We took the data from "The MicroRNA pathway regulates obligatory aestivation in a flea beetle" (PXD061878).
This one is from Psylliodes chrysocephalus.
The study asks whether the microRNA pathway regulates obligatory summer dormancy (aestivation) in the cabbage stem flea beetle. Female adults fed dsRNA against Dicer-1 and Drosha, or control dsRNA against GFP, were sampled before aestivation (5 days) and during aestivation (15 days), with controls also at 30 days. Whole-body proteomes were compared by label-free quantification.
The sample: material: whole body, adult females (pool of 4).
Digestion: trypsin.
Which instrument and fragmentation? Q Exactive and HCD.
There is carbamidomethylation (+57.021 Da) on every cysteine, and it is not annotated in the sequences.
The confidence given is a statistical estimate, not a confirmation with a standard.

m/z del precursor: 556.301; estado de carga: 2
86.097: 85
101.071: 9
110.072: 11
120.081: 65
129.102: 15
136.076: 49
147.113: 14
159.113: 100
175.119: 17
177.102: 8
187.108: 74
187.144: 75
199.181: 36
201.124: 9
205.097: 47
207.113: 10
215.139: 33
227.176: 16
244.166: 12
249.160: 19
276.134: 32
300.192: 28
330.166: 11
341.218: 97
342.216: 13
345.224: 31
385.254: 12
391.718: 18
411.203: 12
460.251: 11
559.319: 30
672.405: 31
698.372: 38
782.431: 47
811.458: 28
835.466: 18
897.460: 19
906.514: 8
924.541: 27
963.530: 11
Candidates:
  FGAYIVDGLR picked at isotope +1, 90%
Calculated monoisotopic mass: 1109.5869 Da
Neutral mass: 1110.587 Da (M+1 peak)
Residues the ladder does not order: G8-L9
Explained peaks:
86.097: 85 <imm(L/I)>
101.071: 9 <?>
110.072: 11 <?>
120.081: 65 <imm(F)>
129.102: 15 <?>
136.076: 49 <imm(Y)>
147.113: 14 <?>
159.113: 100 <?>
175.119: 17 <y1>
177.102: 8 <a2>
187.108: 74 <?>
187.144: 75 <?>
199.181: 36 <?>
201.124: 9 <?>
205.097: 47 <b2>
207.113: 10 <?>
215.139: 33 <?>
227.176: 16 <?>
244.166: 12 <?>
249.160: 19 <?>
276.134: 32 <b3>
300.192: 28 <?>
330.166: 11 <?>
341.218: 97 <?>
342.216: 13 <?>
345.224: 31 <y3>
385.254: 12 <?>
391.718: 18 <?>
411.203: 12 <?>
460.251: 11 <y4>
559.319: 30 <y5>
672.405: 31 <y6>
698.372: 38 <?>
782.431: 47 <?>
811.458: 28 <?>
835.466: 18 <y7>
897.460: 19 <?>
906.514: 8 <?>
924.541: 27 <?>
963.530: 11 <y9>
Probably co-isolated: TLDPNWPLR, 2+, precursor 556.30. Ions: 215.139 b2; 330.166 b3; 385.254 y3; 782.431 y6; 897.460 y7